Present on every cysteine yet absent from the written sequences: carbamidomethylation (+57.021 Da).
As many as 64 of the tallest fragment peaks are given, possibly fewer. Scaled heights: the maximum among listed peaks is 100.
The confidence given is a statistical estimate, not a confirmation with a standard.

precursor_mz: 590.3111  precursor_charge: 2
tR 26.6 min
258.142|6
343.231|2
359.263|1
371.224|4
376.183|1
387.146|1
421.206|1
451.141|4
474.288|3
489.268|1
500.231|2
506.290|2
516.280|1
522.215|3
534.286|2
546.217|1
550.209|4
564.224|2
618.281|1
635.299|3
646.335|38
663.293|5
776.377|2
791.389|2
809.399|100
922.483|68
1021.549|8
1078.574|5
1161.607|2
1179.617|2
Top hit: TGVIYGDDVLK
Estimated confidence: 0.99
Alternatives: none
Chemical formula: C53H86N12O18 | Theoretical neutral mass: 1178.6183 Da | Precursor error: -9.0 ppm | Backbone bonds with an ion: 7 of 10 | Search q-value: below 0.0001 | Protein: Fructose-bisphosphate aldolase (PDIGIT_LOCUS13135, A0A9W4UQG6) | Protein positions: 11-21 | Measured neutral mass: 1178.608 Da | Order taken from the database: G6-D7, V9-K11
Fragment ions: 809.40 (y7); 922.48 (y8); 646.34 (y6); 1021.55 (y9); 258.14 (b3); 1078.57 (y10); 371.22 (b4); 451.14 (int YGDD); 474.29 (y4); 1179.62 (parent); 343.23 (a4); 534.29 (b5); 506.29 (a5); 791.39 (y7-H2O); 359.26 (y3); 516.28 (b5-H2O); 387.15 (int GDDV)

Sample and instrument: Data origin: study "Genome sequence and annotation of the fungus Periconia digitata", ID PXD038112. The sample originates from Periconia digitata. Proteolysis was carried out with trypsin. The experiment used timsTOF Pro as its mass spectrometer.